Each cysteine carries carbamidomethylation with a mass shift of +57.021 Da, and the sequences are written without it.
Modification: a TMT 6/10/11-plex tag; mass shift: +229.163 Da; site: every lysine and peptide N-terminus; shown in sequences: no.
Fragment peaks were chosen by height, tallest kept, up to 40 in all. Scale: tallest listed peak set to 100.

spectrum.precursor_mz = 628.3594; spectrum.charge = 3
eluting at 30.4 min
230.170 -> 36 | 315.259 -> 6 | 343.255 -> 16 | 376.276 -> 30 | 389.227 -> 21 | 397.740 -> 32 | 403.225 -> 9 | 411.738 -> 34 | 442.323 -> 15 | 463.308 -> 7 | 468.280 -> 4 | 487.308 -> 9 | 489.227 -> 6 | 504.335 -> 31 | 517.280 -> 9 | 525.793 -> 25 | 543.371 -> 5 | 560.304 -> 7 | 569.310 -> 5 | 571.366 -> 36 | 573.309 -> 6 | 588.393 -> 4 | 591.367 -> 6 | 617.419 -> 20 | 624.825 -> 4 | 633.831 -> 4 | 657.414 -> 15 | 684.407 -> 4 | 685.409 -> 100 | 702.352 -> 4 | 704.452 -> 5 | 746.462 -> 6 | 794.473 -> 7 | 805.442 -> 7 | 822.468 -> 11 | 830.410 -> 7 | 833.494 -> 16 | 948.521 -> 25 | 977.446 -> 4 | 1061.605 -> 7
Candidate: LVENHLDSEIQK, 99%
PTMs: only the fixed ones
Chemical formula: C77[13C]8H141N19[15N]2O26
Calculated monoisotopic mass: 1882.0566 Da
Precursor mass error: -0.1 ppm
Explained intensity: 82%
Backbone bonds with an ion: 11 of 11
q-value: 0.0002
Protein: Thioredoxin domain-containing protein 9 (Txndc9, Q8K581)
Residues: 24-35
Protein's organism: Rattus norvegicus
Order taken from the database: none
Peaks accounted for: {"230.17": "intact tag", "315.26": "a1", "343.26": "b1", "376.28": "y1", "403.23": "b5-NH3^2", "411.74": "b5^2", "442.32": "b2", "468.28": "b6^2", "487.31": "y2-NH3", "504.34": "y2", "517.28": "b7-NH3^2", "525.79": "b7^2", "543.37": "a3", "560.30": "b8-H2O^2", "569.31": "b8^2", "571.37": "b3", "617.42": "y3", "624.83": "b9-H2O^2", "633.83": "b9^2", "657.41": "a4", "685.41": "b4", "746.46": "y4", "794.47": "a5", "805.44": "b5-NH3", "822.47": "b5", "833.49": "y5", "948.52": "y6", "1061.61": "y7"}

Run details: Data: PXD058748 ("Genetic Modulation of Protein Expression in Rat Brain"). The material is from Rattus norvegicus. Conditions of this sample: material: whole brain. The digest was prepared with trypsin. Which instrument and fragmentation? Orbitrap Fusion and HCD.